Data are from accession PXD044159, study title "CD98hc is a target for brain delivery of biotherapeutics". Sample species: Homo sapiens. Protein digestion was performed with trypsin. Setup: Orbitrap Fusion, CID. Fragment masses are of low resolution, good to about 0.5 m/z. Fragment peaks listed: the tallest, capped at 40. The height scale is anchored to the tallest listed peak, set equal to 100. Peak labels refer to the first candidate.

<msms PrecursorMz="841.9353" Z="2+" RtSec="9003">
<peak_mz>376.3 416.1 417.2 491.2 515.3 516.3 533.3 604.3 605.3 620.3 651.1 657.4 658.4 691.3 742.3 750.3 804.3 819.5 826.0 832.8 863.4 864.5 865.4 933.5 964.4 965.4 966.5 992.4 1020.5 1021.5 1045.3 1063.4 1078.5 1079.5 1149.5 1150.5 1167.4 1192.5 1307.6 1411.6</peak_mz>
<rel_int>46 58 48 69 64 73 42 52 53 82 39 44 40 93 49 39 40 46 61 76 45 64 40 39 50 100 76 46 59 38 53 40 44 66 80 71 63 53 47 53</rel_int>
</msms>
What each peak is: y4 at 691.3, y3 at 620.3, p-H2O 2+ at 832.8, b4 at 516.3, y2 at 491.2, y8 at 1167.4, y7 at 1020.5, b10 at 1192.5, b11 at 1307.6, b8 at 992.4, y1 at 376.3, y5 at 804.3, b6 at 750.3, y6 at 933.5, y7 isotope at 1021.5
Top candidate: C(cam)LELFSELAEDK(tmt) (strong, 90%)
Elemental formula: C71[13C]4H120N15[15N]O25S
Calculated monoisotopic mass: 1681.8436 Da
Mass error: +7.4 ppm
Share of listed intensity explained: 39%
Neutral mass: 1681.856 Da